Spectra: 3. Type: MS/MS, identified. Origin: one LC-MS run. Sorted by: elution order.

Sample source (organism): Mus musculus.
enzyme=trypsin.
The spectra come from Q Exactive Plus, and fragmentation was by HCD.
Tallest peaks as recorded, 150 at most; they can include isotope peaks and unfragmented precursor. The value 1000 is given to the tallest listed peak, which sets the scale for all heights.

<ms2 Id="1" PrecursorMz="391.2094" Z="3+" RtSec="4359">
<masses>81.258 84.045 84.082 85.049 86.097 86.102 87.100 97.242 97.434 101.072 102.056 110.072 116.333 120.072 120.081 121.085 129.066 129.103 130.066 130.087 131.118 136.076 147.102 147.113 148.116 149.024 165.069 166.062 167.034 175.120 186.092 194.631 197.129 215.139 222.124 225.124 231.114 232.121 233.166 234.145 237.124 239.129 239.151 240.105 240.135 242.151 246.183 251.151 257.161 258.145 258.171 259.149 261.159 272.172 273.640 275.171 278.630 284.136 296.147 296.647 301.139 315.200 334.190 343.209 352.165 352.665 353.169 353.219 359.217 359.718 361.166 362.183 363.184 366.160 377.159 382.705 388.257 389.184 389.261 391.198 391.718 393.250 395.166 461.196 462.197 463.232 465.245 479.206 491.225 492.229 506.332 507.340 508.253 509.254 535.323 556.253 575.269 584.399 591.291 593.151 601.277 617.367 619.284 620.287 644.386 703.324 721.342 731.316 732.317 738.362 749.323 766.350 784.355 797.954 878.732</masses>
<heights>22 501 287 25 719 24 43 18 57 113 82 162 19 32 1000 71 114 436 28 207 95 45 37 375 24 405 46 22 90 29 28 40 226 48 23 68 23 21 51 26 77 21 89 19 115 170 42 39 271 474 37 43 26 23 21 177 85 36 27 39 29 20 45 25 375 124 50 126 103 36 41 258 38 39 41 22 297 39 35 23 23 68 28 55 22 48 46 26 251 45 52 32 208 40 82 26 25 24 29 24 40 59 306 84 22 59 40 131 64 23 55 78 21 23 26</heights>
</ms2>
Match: EIHEQFLQK, probability 99%
Share of listed intensity explained: 64%
Precursor neutral mass: 1170.606 Da
Peak assignments: [(84.05, "E-H2O immonium"), (84.08, "K-NH3 immonium"), (85.05, "E-H2O immonium isotope"), (86.10, "L/I immonium"), (87.10, "L/I immonium isotope"), (101.07, "Q immonium"), (102.06, "a1"), (110.07, "H immonium"), (120.08, "F immonium"), (121.09, "F immonium isotope"), (129.10, "y1-H2O"), (130.09, "y1-NH3"), (147.11, "y1"), (148.12, "y1 isotope"), (194.63, "y3 2+"), (215.14, "a2"), (225.12, "b2-H2O"), (233.17, "int FL-CO"), (242.15, "int LQ"), (251.15, "int IH"), (257.16, "y2-H2O"), (258.15, "y2-NH3"), (259.15, "y2-NH3 isotope"), (261.16, "int FL"), (275.17, "y2"), (362.18, "b3-H2O"), (363.18, "b3-H2O isotope"), (377.16, "int HEQ-H2O"), (388.26, "y3"), (389.26, "y3 isotope"), (395.17, "int HEQ"), (465.25, "y7 2+"), (491.23, "b4-H2O"), (492.23, "b4-H2O isotope"), (508.25, "int IHEQ"), (509.25, "int IHEQ isotope"), (535.32, "y4"), (619.28, "b5-H2O"), (620.29, "b5-H2O isotope"), (766.35, "b6-H2O"), (784.36, "b6")]

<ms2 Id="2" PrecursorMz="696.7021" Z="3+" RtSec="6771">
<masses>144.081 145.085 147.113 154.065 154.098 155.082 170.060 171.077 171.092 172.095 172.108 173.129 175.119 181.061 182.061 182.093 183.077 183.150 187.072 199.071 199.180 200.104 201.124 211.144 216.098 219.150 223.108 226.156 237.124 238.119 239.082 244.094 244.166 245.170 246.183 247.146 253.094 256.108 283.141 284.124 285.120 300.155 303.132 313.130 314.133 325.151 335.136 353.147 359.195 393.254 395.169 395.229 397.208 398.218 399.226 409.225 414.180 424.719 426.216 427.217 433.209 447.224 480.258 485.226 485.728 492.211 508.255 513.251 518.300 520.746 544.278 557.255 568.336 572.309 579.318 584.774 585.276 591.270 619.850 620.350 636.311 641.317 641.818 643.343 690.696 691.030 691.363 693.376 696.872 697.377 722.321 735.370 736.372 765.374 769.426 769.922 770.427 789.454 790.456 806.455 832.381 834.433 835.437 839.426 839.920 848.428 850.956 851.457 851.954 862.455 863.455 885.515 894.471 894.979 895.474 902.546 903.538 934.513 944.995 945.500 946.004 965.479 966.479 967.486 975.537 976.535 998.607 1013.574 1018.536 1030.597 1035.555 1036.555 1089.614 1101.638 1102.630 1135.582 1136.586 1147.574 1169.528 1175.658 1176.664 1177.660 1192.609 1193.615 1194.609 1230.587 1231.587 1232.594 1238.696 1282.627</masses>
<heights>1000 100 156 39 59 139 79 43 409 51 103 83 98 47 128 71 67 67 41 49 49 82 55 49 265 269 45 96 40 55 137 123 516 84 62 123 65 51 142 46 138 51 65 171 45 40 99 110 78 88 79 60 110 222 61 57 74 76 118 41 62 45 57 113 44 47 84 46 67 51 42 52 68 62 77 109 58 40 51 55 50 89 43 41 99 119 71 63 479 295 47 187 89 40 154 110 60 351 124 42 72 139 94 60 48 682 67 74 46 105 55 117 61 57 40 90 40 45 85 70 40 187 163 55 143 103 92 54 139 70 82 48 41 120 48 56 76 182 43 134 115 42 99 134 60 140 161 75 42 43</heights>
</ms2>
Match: QATSYGIEHAQLPLADFVK, probability 99%
Share of listed intensity explained: 32%
Precursor neutral mass: 2087.084 Da
Peak assignments: [(147.11, "y1"), (172.11, "a2"), (182.09, "b2-H2O"), (183.08, "b2-NH3"), (200.10, "b2"), (246.18, "y2"), (283.14, "b3-H2O"), (284.12, "b3-NH3"), (300.16, "int GIE"), (393.25, "y3"), (395.23, "y7 2+"), (397.21, "int PLAD"), (433.21, "int ADFV"), (447.22, "int LADF"), (485.23, "b9-H2O 2+"), (485.73, "b9-H2O 2+ isotope"), (520.75, "b10-H2O 2+"), (544.28, "int PLADF"), (579.32, "y5"), (584.77, "b11-H2O 2+"), (585.28, "b11-H2O 2+ isotope"), (619.85, "y11 2+"), (620.35, "y11 2+ isotope"), (641.32, "b12-H2O 2+"), (641.82, "b12-H2O 2+ isotope"), (643.34, "int PLADFV"), (690.70, "precursor-H2O 3+"), (691.03, "precursor-H2O 3+ isotope"), (691.36, "precursor-H2O 3+ 2nd isotope"), (769.43, "y14 2+"), (769.92, "y14 2+ isotope"), (770.43, "y14 2+ 2nd isotope"), (789.45, "y7"), (790.46, "y7 isotope"), (832.38, "b8-H2O"), (839.43, "b16-H2O 2+"), (839.92, "b16-H2O 2+ isotope"), (848.43, "b16 2+"), (850.96, "y15 2+"), (851.46, "y15 2+ isotope"), (851.95, "y15 2+ 2nd isotope"), (885.52, "y8-NH3"), (894.47, "y16 2+"), (894.98, "y16 2+ isotope"), (895.47, "y16 2+ 2nd isotope"), (902.55, "y8"), (945.00, "y17 2+"), (945.50, "y17 2+ isotope"), (946.00, "y17 2+ 2nd isotope"), (1013.57, "y9-NH3"), (1030.60, "y9"), (1101.64, "y10"), (1169.53, "b11-NH3"), (1238.70, "y11"), (1282.63, "b12-NH3")]

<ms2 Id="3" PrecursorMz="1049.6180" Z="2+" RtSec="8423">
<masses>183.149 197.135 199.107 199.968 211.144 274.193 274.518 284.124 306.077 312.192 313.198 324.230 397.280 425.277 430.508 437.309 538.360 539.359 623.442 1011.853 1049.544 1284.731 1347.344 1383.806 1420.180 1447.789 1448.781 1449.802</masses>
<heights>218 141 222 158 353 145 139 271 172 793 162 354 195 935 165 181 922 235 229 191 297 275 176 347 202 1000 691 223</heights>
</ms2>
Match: TPIIIIPAATTSLITM[+15.9949]LNAK, probability 90%
Share of listed intensity explained: 65%
Precursor neutral mass: 2097.221 Da
Peak assignments: [(183.15, "int PI-CO"), (199.11, "b2"), (211.14, "int PI"), (312.19, "b3"), (313.20, "b3 isotope"), (324.23, "int PII"), (397.28, "a4"), (425.28, "b4"), (538.36, "b5"), (539.36, "b5 isotope"), (1447.79, "y14"), (1448.78, "y14 isotope")]